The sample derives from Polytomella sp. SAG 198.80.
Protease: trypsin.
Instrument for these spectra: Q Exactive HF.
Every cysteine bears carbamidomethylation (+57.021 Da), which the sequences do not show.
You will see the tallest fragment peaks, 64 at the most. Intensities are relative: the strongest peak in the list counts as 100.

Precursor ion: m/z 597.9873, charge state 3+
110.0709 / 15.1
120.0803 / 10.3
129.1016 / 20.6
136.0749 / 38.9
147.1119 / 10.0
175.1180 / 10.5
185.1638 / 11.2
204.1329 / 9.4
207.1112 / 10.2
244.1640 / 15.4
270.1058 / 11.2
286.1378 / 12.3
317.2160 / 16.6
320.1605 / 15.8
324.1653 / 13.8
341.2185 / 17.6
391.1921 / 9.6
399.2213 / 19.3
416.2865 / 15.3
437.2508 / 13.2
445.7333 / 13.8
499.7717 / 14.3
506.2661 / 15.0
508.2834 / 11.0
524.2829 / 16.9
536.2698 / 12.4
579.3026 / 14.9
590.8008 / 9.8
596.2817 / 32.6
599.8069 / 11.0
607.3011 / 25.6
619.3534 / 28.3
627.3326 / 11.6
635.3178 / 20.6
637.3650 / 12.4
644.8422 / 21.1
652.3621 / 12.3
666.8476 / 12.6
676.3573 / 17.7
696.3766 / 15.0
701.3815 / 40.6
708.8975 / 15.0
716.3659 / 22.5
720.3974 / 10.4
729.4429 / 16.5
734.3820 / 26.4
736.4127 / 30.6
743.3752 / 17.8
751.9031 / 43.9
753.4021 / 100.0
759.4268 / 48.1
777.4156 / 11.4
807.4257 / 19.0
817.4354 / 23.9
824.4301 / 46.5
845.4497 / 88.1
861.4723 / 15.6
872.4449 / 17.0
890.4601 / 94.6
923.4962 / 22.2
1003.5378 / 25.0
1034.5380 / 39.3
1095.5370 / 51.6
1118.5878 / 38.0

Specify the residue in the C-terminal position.
K, that is, lysine.

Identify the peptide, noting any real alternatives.
GVYAIGDIIHGPMLAHK [99%]

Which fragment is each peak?
110.0709 (Imm-H), 129.1016 (a2), 136.0749 (Imm-Y), 147.1119 (y1), 286.1378 (internal IGD), 320.1605 (b3), 391.1921 (b4), 399.2213 (internal IGDI), 445.7333 (y8^2), 644.8422 (y12^2), 696.3766 (y6), 701.3815 (y13^2), 753.4021 (y7), 890.4601 (y8), 1003.5378 (y9)
Another precursor seems to contribute: SVHLSLVANPSHLEAVNTVVLGK/4 at m/z 596.83, with 204.1329 (y2), 317.2160 (y3), 324.1653 (b3), 416.2865 (y4), 437.2508 (b4), 637.3650 (b6)